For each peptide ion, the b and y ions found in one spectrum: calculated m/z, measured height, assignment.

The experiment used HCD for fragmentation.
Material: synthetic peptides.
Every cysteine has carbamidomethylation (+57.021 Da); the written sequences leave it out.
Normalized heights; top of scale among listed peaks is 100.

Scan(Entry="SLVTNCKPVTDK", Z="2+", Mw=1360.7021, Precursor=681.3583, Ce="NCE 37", moz=[147.113, 201.123, 262.140, 300.192, 363.187, 424.221, 462.256, 481.242, 515.282, 531.766, 559.309, 581.300, 687.404, 847.434, 961.477, 1062.525, 1161.593], I=[20, 100, 16, 7, 30, 4, 3, 5, 3, 13, 92, 8, 16, 15, 33, 31, 8], assignment=["y1", "b2", "y2", "b3", "y3", "y7++", "y4", "y8++", "b5", "y9++", "y5", "y10++", "y6", "y7", "y8", "y9", "y10"])

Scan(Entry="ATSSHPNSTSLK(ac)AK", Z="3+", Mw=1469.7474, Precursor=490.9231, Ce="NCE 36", moz=[147.113, 173.092, 218.150, 388.255, 484.215, 494.277, 501.340, 562.807, 588.372, 649.839, 689.419, 700.362, 776.451, 890.494, 987.547], I=[15, 26, 20, 39, 2, 12, 20, 14, 27, 23, 8, 8, 15, 12, 100], assignment=["y1", "b2", "y2", "y3", "b5", "y9++", "y4", "y10++", "y5", "y12++", "y6", "y13++", "y7", "y8", "y9"])

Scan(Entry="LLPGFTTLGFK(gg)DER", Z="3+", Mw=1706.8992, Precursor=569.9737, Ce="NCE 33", moz=[175.119, 227.175, 304.162, 331.167, 404.701, 419.188, 433.212, 489.754, 540.278, 590.801, 661.326, 664.336, 692.846, 741.373, 808.395, 865.416, 978.500, 1079.548, 1180.596, 1327.664, 1384.686], I=[13, 28, 26, 10, 19, 26, 15, 7, 3, 6, 35, 7, 6, 60, 24, 100, 30, 26, 19, 3, 7], assignment=["y1", "b2", "y2", "y4++", "y5++", "y3", "y6++", "y7++", "y8++", "y9++", "y4", "y10++", "y11++", "y12++", "y5", "y6", "y7", "y8", "y9", "y10", "y11"])

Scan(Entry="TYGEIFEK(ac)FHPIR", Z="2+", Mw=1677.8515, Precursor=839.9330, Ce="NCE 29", moz=[175.119, 265.118, 322.140, 385.256, 451.182, 522.315, 558.303, 614.846, 669.383, 707.878, 789.409, 839.489, 968.531, 1115.600, 1228.684, 1294.610, 1357.726, 1414.748], I=[3, 4, 3, 16, 6, 9, 1, 4, 5, 10, 4, 100, 9, 20, 7, 3, 1, 9], assignment=["y1", "b2", "b3", "y3", "b4", "y4", "y8++", "y9++", "y5", "y11++", "y12++", "y6", "y7", "y8", "y9", "b10", "y10", "y11"])

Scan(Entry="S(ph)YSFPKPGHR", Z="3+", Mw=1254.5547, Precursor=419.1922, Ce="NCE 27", moz=[175.119, 233.630, 297.677, 312.178, 331.069, 346.204, 369.199, 418.101, 419.738, 463.254, 466.252, 544.785, 594.347, 691.400], I=[14, 41, 3, 3, 2, 25, 17, 1, 22, 18, 100, 4, 5, 11], assignment=["y1", "y4++", "y5++", "y2", "b2", "y6++", "y3", "b3", "y7++", "y8++", "y4", "y9++", "y5", "y6"])

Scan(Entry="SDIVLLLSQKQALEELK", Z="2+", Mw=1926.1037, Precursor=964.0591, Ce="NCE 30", moz=[147.113, 260.197, 316.150, 389.239, 415.219, 518.282, 528.303, 631.366, 641.387, 643.869, 648.880, 700.411, 702.403, 754.471, 756.953, 806.488, 830.462, 958.557, 1086.615, 1173.647, 1286.731, 1296.752, 1399.816, 1409.836, 1512.900, 1538.879, 1667.921], I=[24, 31, 71, 16, 71, 16, 72, 7, 51, 13, 7, 22, 15, 18, 34, 30, 15, 25, 17, 100, 74, 8, 50, 14, 27, 5, 5], assignment=["y1", "y2", "b3", "y3", "b4", "y4", "b5", "y5", "b6", "y11++", "b12++", "y12++", "y6", "b7", "y13++", "y14++", "y7", "y8", "y9", "y10", "y11", "b12", "y12", "b13", "y13", "b14", "b15"])

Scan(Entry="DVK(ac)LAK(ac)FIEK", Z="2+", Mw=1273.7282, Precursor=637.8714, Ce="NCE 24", moz=[147.113, 215.103, 276.155, 385.208, 389.239, 498.292, 530.824, 536.308, 569.329, 580.358, 706.413, 739.435, 777.451, 886.503, 890.535, 999.587, 1060.640, 1128.630], I=[6, 12, 8, 65, 5, 14, 100, 11, 6, 4, 19, 4, 64, 4, 71, 3, 27, 2], assignment=["y1", "b2", "y2", "b3", "y3", "b4", "y8++", "y4", "b5", "y9++", "y5", "b6", "y6", "b7", "y7", "b8", "y8", "b9"])